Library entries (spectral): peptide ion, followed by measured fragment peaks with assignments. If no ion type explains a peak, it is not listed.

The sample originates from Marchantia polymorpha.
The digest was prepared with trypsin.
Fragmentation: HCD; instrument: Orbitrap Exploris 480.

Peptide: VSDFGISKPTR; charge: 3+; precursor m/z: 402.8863
MZ: 120.081; h: 80.8; label: imm. F
MZ: 143.118; h: 8.1; label: int. GI-CO
MZ: 159.113; h: 16.7; label: a2+
MZ: 171.112; h: 8.1; label: int. GI
MZ: 175.071; h: 9.0; label: int. SD-CO
MZ: 175.119; h: 20.6; label: y1+
MZ: 187.107; h: 6.9; label: b2+
MZ: 199.108; h: 3.2; label: int. PT
MZ: 201.122; h: 2.1; label: int. IS
MZ: 203.066; h: 18.3; label: int. SD
MZ: 205.096; h: 6.3; label: int. FG
MZ: 216.134; h: 12.8; label: int. SK
MZ: 235.107; h: 21.9; label: int. DF-CO
MZ: 258.145; h: 3.3; label: int. GIS
MZ: 263.102; h: 6.7; label: int. DF
MZ: 294.677; h: 5.3; label: y5++
MZ: 313.187; h: 3.0; label: int. SKP
MZ: 320.124; h: 11.3; label: int. DFG
MZ: 350.135; h: 4.4; label: int. SDF
MZ: 351.218; h: 5.8; label: y6++
MZ: 356.192; h: 7.8; label: y3-NH3+
MZ: 373.218; h: 42.0; label: y3+
MZ: 379.729; h: 22.1; label: y7++
MZ: 405.212; h: 3.0; label: int. FGIS
MZ: 407.155; h: 19.5; label: int. SDFG
MZ: 433.207; h: 1.9; label: int. DFGI
MZ: 453.263; h: 39.4; label: y8++
MZ: 501.313; h: 19.4; label: y4+
MZ: 510.775; h: 12.9; label: y9++
MZ: 545.289; h: 3.4; label: y10-H2O++
MZ: 554.292; h: 24.2; label: y10++
MZ: 570.336; h: 3.4; label: y5-H2O+
MZ: 571.319; h: 3.5; label: y5-NH3+
MZ: 588.345; h: 100.0; label: y5+
MZ: 701.428; h: 18.6; label: y6+
MZ: 741.425; h: 4.5; label: y7-NH3+
MZ: 758.450; h: 69.1; label: y7+
MZ: 905.520; h: 14.6; label: y8+
Match probability: 99%

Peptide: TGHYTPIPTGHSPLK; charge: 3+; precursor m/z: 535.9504
MZ: 129.102; h: 13.9; label: y1-H2O+
MZ: 130.086; h: 13.3; label: y1-NH3+
MZ: 136.075; h: 12.3; label: imm. Y
MZ: 147.112; h: 20.5; label: y1+
MZ: 167.092; h: 3.5; label: int. GH-CO
MZ: 171.112; h: 11.1; label: int. TP-CO
MZ: 181.096; h: 2.3; label: int. TP-H2O
MZ: 183.149; h: 15.8; label: int. PI-CO
MZ: 195.087; h: 4.4; label: int. GH
MZ: 199.107; h: 6.8; label: int. TP
MZ: 211.143; h: 6.3; label: int. PI
MZ: 225.098; h: 3.5; label: int. HS
MZ: 260.196; h: 3.6; label: y2+
MZ: 268.140; h: 2.3; label: a3+
MZ: 271.621; h: 5.4; label: b5-H2O++
MZ: 273.134; h: 2.4; label: int. HY-CO
MZ: 278.124; h: 6.1; label: b3-H2O+
MZ: 280.626; h: 7.2; label: b5++
MZ: 282.119; h: 4.7; label: int. GHS
MZ: 291.173; h: 2.0; label: y5++
MZ: 296.134; h: 30.8; label: b3+
MZ: 301.129; h: 5.9; label: int. HY
MZ: 319.684; h: 2.8; label: y6++
MZ: 320.147; h: 38.7; label: b6-H2O++
MZ: 329.152; h: 47.0; label: b6++
MZ: 357.249; h: 21.7; label: y3+
MZ: 362.170; h: 2.3; label: int. YTP
MZ: 370.208; h: 3.2; label: y7++
MZ: 383.167; h: 5.6; label: int. TGHS
MZ: 393.187; h: 13.7; label: int. PTGH
MZ: 402.176; h: 7.2; label: int. HYT
MZ: 409.728; h: 5.5; label: y8-H2O++
MZ: 418.734; h: 38.1; label: y8++
MZ: 426.270; h: 3.0; label: y4-H2O+
MZ: 431.203; h: 7.3; label: a4+
MZ: 441.186; h: 3.4; label: b4-H2O+
MZ: 444.281; h: 20.8; label: y4+
MZ: 459.197; h: 17.5; label: b4+
MZ: 480.219; h: 26.2; label: int. PTGHS
MZ: 532.249; h: 6.5; label: a5+
MZ: 542.234; h: 31.6; label: b5-H2O+
MZ: 560.245; h: 67.4; label: b5+
MZ: 563.329; h: 3.2; label: y5-H2O+
MZ: 577.273; h: 2.7; label: int. PTGHSP
MZ: 581.339; h: 5.9; label: y5+
MZ: 603.322; h: 2.1; label: int. PIPTGH
MZ: 620.349; h: 2.7; label: y6-H2O+
MZ: 638.360; h: 21.8; label: y6+
MZ: 639.287; h: 15.5; label: b6-H2O+
MZ: 657.297; h: 17.6; label: b6+
MZ: 721.397; h: 6.8; label: y7-H2O+
MZ: 739.407; h: 33.8; label: y7+
MZ: 742.388; h: 4.4; label: a7+
MZ: 752.370; h: 5.6; label: b7-H2O+
MZ: 770.381; h: 14.4; label: b7+
MZ: 818.449; h: 24.7; label: y8-H2O+
MZ: 836.460; h: 100.0; label: y8+
MZ: 1046.598; h: 2.5; label: y10+
Match probability: 99%

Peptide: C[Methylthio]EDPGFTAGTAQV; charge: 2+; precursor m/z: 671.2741
MZ: 120.081; h: 24.4; label: imm. F
MZ: 122.009; h: 18.4; label: a1+
MZ: 212.103; h: 28.0; label: int. TAG-H2O
MZ: 228.134; h: 100.0; label: y2-H2O+
MZ: 229.118; h: 68.8; label: y2-NH3+
MZ: 230.112; h: 12.7; label: int. TAG
MZ: 246.144; h: 41.5; label: y2+
MZ: 251.051; h: 61.5; label: a2+
MZ: 270.108; h: 16.1; label: int. DPG
MZ: 279.046; h: 50.7; label: b2+
MZ: 283.142; h: 12.2; label: int. TAQ-H2O
MZ: 300.154; h: 21.8; label: y3-NH3+
MZ: 301.150; h: 14.8; label: int. TAQ
MZ: 302.150; h: 34.5; label: int. PGF
MZ: 317.181; h: 11.3; label: y3+
MZ: 331.161; h: 5.5; label: int. TAGT
MZ: 358.172; h: 10.8; label: int. GTAQ
MZ: 394.073; h: 51.8; label: b3+
MZ: 403.196; h: 22.0; label: int. PGFT
MZ: 417.174; h: 5.9; label: int. DPGF
MZ: 474.234; h: 16.7; label: int. PGFTA
MZ: 531.255; h: 10.3; label: int. PGFTAG
MZ: 546.288; h: 6.4; label: y6+
MZ: 548.147; h: 14.1; label: b5+
MZ: 647.335; h: 5.4; label: y7+
MZ: 667.220; h: 5.5; label: a6+
MZ: 695.215; h: 36.5; label: b6+
MZ: 778.250; h: 11.0; label: b7-H2O+
MZ: 796.263; h: 27.1; label: b7+
MZ: 849.290; h: 9.1; label: b8-H2O+
MZ: 867.297; h: 15.8; label: b8+
MZ: 924.323; h: 14.5; label: b9+
MZ: 948.480; h: 8.2; label: y10+
MZ: 1007.358; h: 10.8; label: b10-H2O+
MZ: 1025.369; h: 10.8; label: b10+
MZ: 1078.399; h: 5.9; label: b11-H2O+
Match probability: 99%